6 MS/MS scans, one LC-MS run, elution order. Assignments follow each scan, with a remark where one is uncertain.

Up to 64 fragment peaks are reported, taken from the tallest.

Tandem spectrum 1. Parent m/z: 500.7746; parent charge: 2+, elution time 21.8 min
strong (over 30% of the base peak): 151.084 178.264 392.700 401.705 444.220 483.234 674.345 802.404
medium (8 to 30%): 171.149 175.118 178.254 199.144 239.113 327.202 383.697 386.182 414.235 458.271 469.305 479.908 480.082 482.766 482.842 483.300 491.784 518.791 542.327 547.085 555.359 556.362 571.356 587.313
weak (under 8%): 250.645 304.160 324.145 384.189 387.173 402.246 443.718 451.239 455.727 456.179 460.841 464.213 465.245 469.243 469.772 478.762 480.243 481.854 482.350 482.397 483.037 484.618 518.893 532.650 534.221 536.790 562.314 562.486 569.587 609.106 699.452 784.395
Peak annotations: 175.12: y1 +R, 304.16: y2 +E, 250.65: y4++ +PV, 587.31: y5 +S, 674.35: y6 +S, 802.40: y7 +Q, 401.71: y7++, 451.24: y8++ +V, 199.14: b2 +VV, 327.20: b3 +Q, 414.24: b4 +S, 784.40: y7-H2O, 392.70: y7-H2O++, 171.15: a2
Likeliest peptide: VVQSSPVER (confidence 0.99)
Species: Homo sapiens; Measured neutral mass: 999.535 Da
Likely also present: ATQKLPVSR, 2+, precursor 500.30. Ions: 458.27: y4, 542.33: b5, 571.36: y5, 699.45: y6

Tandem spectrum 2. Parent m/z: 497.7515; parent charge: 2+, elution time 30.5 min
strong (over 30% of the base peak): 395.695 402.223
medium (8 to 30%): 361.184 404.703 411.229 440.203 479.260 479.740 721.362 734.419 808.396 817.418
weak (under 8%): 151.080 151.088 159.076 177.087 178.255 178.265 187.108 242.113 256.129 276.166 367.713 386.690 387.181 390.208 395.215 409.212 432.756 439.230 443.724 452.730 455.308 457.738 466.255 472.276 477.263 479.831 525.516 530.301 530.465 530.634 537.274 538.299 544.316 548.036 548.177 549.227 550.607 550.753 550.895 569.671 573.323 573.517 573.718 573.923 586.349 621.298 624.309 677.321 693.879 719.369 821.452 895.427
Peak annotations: 390.21: y3 +TNR, 537.27: y4 +F, 624.31: y5 +S, 721.36: y6 +P, 361.18: y6++, 808.40: y7 +S, 404.70: y7++, 895.43: y8 +S, 187.11: b2 +VS, 395.70: y7-H2O++, 256.13: b3-H2O
Likeliest peptide: VSSPSFTNR (confidence 0.99)
Species: Homo sapiens; Measured neutral mass: 993.488 Da

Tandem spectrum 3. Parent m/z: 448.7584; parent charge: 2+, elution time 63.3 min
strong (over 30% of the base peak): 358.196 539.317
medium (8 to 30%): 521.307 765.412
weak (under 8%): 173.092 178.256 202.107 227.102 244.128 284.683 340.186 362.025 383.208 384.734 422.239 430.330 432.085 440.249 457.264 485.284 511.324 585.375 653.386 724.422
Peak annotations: 358.20: y3 +PEL, 457.26: y4 +V, 653.39: y6 +PV, 724.42: y7 +A, 173.09: b2 +TA, 244.13: b3 +A, 440.25: b5 +PV, 539.32: b6 +V, 765.41: b8 +PE, 340.19: y3-H2O, 422.24: b5-H2O, 521.31: b6-H2O, 511.32: a6, 227.10: int. PE
Likeliest peptide: TAAPVVPEL (confidence 0.99)
Species: Homo sapiens; Measured neutral mass: 895.502 Da

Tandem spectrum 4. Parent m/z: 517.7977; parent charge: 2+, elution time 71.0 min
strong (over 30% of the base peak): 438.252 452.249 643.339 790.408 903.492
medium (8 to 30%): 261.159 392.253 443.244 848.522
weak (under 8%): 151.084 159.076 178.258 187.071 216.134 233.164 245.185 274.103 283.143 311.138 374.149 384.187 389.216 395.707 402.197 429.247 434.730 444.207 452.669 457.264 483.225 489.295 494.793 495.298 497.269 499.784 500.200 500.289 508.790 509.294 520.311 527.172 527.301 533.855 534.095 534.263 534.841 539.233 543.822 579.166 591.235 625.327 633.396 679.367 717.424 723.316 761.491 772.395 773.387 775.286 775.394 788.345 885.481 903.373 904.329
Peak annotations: 245.19: y2 +IL, 392.25: y3 +F, 520.31: y4 +Q, 633.40: y5 +L, 761.49: y6 +K, 848.52: y7 +S, 187.07: b2 +DA, 274.10: b3 +S, 402.20: b4 +K, 643.34: b6 +LQ, 790.41: b7 +F, 395.71: b7++, 903.49: b8 +I, 452.25: b8++, 384.19: b4-H2O, 497.27: b5-H2O, 625.33: b6-H2O, 772.40: b7-H2O, 773.39: b7-NH3, 885.48: b8-H2O, 443.24: b8-H2O++, 159.08: a2, 508.79: parent-H2O++, 216.13: int. SK, 233.16: int. FI-CO, 261.16: int. FI, 389.22: int. LQF
Likeliest peptide: DASKLQFIL (confidence 0.99)
Species: Homo sapiens; Measured neutral mass: 1033.581 Da

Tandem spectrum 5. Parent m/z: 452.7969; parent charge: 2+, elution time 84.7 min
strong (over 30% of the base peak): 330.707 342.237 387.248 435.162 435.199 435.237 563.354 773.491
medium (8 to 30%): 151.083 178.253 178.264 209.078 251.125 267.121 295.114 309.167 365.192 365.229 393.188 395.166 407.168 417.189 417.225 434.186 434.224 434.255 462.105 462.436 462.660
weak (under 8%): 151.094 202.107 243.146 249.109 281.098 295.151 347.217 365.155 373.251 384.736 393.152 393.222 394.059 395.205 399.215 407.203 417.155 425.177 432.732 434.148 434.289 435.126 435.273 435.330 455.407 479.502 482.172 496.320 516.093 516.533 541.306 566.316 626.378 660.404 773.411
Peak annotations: 342.24: y3 +PIL, 563.35: b4, 660.40: b5 +P, 330.71: b5++, 773.49: b6 +I, 387.25: b6++
Likeliest peptide: HRRLPIL (confidence 0.60)
Measured neutral mass: 903.579 Da

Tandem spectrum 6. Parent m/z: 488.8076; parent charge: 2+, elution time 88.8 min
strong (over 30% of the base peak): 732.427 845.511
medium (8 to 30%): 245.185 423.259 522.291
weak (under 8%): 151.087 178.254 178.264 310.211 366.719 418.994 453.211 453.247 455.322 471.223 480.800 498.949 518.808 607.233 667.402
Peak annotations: 245.19: y2 +LL, 455.32: y4 +PI, 667.40: y6 +PD, 310.21: b3 +LPV, 522.29: b5 +PD, 732.43: b7 +PI, 845.51: b8 +L
Likeliest peptide: LPVPDPILL (confidence 0.99)
Species: Homo sapiens; Measured neutral mass: 975.601 Da

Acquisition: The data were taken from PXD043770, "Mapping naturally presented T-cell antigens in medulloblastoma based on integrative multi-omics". The specimen is from Homo sapiens. Sample details: material: brain tumor tissue; clinical group: medulloblastoma; extract: HLA class I immunoprecipitation (W6/32). Enzyme: none (no digestion step). The peptide ions were fragmented by CID; the mass spectrometer was Orbitrap Fusion Lumos.